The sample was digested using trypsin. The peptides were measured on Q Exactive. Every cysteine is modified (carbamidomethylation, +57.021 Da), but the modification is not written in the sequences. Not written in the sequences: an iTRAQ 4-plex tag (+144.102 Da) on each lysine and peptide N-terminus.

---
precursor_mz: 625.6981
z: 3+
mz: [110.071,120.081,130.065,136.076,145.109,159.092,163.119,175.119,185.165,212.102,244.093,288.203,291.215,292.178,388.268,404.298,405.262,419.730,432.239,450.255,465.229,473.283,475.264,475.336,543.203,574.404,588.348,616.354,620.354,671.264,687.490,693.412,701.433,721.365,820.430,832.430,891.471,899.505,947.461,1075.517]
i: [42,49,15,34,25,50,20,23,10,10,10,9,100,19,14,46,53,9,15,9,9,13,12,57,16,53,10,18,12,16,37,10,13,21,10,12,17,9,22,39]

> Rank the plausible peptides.
FIPNTDDQIIVALK
Confidence in the match: very strong
Close rivals: none found

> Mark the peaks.
- 120.081: immonium F
- 145.109: tag ion
- 212.102: int. PN
- 244.093: int. DQ
- 291.215: y1
- 292.178: b1
- 404.298: y2
- 405.262: b2
- 475.336: y3
- 543.203: int. PNTDD
- 574.404: y4
- 616.354: b4
- 671.264: int. PNTDDQ
- 687.490: y5
- 832.430: b6
- 947.461: b7
- 1075.517: b8

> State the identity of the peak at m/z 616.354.
The peak at m/z 616.354 is b4: the first 4 residues (FIPN), charge 1+.

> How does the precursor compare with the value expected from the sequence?
The m/z calculates to 625.6992, so the error is -1.7 ppm.

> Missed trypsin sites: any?
None present.

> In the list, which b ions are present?
b1, b2, b4, b6, b7 and b8.